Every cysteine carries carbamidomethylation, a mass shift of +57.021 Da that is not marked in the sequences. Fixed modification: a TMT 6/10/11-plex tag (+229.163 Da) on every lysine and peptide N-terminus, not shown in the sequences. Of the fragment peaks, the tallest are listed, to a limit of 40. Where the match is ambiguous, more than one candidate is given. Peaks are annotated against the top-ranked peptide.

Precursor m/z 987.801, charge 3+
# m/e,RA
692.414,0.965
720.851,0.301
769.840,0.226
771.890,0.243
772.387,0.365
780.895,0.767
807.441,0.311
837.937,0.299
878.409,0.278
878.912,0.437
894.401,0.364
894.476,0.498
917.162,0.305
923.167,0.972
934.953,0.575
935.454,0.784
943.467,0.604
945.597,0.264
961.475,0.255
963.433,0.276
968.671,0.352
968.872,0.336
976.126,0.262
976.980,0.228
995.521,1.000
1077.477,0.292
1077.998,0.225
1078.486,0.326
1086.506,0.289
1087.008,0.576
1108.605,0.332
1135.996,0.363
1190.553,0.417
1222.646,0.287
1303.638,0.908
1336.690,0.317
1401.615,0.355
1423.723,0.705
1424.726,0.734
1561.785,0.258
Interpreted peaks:
- 692.414: y4
- 807.441: y5 +D
- 894.476: y6 +S
- 995.521: y7 +T
- 1108.605: y8 +I
- 1222.646: y9 +N
- 1336.690: y10 +N
- 1423.723: y11 +S
- 780.895: y12(2+) +H
- 894.401: b6
- 1401.615: b10
- 769.840: b11(2+) +H
- 771.890: y12-H2O(2+)
- 772.387: y12-NH3(2+)
- 963.433: b7-H3PO4
- 1077.477: b8-H3PO4
- 1190.553: b9-H3PO4
- 1303.638: b10-H3PO4
- 720.851: b11-H3PO4(2+)
- 878.409: b14-H3PO4(2+)
- 934.953: b15-H3PO4(2+)
- 1086.506: b18-H3PO4(2+)
- 878.912: b14-H3PO4(2+)+i
- 935.454: b15-H3PO4(2+)+i
- 1078.486: b8-H3PO4+i
- 1087.008: b18-H3PO4(2+)+i
- 1424.726: y11+i
Putative peptide: GEFSEDS(ph)NIIHSNNITSDSTQK, high
PTMs: phosphorylation on S7; Explained intensity: 73%; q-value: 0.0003; Protein match: Zinc finger protein, putative (PF3D7_1433400, Q8ILC9); Protein positions: 2548-2569; Protein's organism: Plasmodium falciparum; Measured neutral mass: 2960.381 Da

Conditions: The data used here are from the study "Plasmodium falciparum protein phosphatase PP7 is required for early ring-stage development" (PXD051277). organism=Plasmodium falciparum 3D7. Conditions of this sample: strain: 3D7 DiCre PP7-HA:loxP; material: schizonts (saponin-lysed parasite pellet); medium: RPMI 1640 with Albumax II in human erythrocytes; extract: SMOAC phosphopeptide enrichment, basic reversed-phase fractionation; tmt channels: vehicle (DMSO) vs rapamycin-induced PP7 disruption, 5 each; fraction: fraction 4. The digest was prepared with trypsin. Data were collected with CID fragmentation on Orbitrap Eclipse.